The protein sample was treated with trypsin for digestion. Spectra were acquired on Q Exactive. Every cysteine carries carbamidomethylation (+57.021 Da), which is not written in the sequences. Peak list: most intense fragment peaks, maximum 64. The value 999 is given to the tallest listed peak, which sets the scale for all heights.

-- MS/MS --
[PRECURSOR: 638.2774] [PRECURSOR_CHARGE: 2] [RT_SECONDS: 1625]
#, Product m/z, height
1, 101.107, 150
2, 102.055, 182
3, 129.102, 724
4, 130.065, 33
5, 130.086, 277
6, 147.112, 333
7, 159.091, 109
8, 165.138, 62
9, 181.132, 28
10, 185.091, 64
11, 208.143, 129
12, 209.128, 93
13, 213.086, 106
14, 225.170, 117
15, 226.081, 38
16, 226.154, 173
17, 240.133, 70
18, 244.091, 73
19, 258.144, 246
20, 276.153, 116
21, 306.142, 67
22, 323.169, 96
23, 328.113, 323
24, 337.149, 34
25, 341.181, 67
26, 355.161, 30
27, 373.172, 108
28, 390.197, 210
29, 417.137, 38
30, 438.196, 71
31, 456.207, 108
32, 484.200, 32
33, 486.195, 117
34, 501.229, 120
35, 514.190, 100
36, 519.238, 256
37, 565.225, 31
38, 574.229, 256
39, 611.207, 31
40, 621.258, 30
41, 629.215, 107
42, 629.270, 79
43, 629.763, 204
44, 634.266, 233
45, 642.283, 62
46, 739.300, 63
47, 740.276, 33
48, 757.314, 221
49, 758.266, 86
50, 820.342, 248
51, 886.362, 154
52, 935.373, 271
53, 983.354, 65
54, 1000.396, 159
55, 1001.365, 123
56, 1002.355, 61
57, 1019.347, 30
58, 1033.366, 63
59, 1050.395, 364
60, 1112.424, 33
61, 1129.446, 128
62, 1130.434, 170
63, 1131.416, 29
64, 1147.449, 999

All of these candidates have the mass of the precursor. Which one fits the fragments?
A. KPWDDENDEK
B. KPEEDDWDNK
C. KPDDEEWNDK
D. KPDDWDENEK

Select D (KPDDWDENEK).

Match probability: 0.99
Ions assigned: 1147.449 [y9], 129.102 [y1-H2O], 1050.395 [y8], 147.112 [y1], 328.113 [PDD internal], 130.086 [y1-NH3], 935.373 [y7], 519.238 [y4], 574.229 [y9^2+], 820.342 [y6], 258.144 [y2-H2O], 634.266 [y5], 757.314 [b6], 390.197 [y3], 629.763 [prec-NH3^2+], 102.055 [imm(E)], 226.154 [b2], 1000.396 [b8], 886.362 [b7], 101.107 [a1], 208.143 [b2-H2O], 1129.446 [b9], 501.229 [y4-H2O], 276.153 [y2], 159.091 [imm(W)], 456.207 [b4], 373.172 [y3-NH3], 629.215 [PDDWD internal], 213.086 [PD internal], 514.190 [PDDW internal], 323.169 [b3-H2O], 209.128 [b2-NH3], 629.270 [prec-H2O^2+], 244.091 [EN internal], 438.196 [b4-H2O], 341.181 [b3], 185.091 [PD-CO internal], 739.300 [b6-H2O], 1033.366 [y8-NH3], 642.283 [b5], 417.137 [DDW internal], 226.081 [EN-H2O internal], 565.225 [b9^2+]